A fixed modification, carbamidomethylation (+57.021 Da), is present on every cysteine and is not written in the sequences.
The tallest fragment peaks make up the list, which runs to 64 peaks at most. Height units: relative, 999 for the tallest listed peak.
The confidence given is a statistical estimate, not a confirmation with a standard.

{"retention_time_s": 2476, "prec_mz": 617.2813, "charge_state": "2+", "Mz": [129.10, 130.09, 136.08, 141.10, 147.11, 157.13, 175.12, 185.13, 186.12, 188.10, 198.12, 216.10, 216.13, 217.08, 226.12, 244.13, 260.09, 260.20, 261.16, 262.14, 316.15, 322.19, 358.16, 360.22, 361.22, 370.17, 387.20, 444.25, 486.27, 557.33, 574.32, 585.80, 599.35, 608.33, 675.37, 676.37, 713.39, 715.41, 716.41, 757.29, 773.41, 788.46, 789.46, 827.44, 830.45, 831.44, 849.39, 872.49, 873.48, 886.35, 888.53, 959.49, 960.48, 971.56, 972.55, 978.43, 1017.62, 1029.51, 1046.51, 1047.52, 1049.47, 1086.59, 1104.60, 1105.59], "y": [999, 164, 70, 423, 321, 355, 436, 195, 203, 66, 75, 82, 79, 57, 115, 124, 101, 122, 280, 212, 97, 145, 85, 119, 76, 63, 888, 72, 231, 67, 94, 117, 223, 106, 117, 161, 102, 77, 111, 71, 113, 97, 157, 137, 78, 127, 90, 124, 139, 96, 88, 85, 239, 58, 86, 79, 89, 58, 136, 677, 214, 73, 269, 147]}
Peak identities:
175.12: y1
387.20: y3
486.27: y4
599.35: y5
713.39: y6
827.44: y7
260.09: b3
370.17: y3-NH3
Candidates, best first:
1. SGDM(+15.99)NNLVPDR (99%)
Precursor mass error: +2.0 ppm
Intensity explained: 20%
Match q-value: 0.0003
Source protein: Uncharacterized protein (A0A8R2AQY1)
Protein's organism: Bombyx mori
Observed mass: 1232.548 Da
Order not shown by the fragments: S1-D3, P9-D10

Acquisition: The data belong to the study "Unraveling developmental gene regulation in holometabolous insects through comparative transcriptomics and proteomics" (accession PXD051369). Organism(s): Bombyx mori. The sample: material: whole animal; time: pupa, day 3 post-pupation; stage: pupa. The proteins underwent trypsin digestion. Data were collected with HCD fragmentation on Orbitrap Exploris 480.